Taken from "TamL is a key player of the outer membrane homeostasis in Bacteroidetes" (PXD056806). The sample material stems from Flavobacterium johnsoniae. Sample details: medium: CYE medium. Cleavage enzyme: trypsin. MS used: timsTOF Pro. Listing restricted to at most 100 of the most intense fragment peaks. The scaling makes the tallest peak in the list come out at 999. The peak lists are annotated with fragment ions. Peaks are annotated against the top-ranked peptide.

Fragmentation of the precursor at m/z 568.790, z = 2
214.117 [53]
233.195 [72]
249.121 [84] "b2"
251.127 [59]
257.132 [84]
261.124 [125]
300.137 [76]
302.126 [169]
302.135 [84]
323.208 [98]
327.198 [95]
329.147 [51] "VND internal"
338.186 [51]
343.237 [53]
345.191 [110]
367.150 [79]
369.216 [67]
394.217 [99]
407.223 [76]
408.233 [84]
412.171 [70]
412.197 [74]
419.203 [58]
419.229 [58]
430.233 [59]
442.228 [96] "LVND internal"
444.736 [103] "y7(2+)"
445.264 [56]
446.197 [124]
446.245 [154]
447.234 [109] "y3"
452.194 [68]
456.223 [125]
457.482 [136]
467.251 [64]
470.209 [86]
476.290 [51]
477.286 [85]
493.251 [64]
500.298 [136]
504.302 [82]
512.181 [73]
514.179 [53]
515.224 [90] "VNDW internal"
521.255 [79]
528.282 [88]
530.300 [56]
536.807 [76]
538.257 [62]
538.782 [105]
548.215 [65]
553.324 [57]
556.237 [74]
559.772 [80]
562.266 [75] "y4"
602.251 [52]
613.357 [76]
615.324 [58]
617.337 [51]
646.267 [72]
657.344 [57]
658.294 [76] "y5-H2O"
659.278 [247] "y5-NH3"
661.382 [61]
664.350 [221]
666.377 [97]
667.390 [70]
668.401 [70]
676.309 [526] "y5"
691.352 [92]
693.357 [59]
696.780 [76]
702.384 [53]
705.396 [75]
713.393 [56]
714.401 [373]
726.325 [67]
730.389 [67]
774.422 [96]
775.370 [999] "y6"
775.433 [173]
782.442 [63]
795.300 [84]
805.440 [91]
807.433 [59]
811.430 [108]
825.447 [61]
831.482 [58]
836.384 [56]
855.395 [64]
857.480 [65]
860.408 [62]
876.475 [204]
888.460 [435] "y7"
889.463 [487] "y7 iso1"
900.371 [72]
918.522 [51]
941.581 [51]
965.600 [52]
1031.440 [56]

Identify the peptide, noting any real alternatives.
TFLVNDWNK
Estimated confidence: 0.99

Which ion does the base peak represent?
It is y6 at m/z 775.370: the last 6 residues (VNDWNK), charge 1+.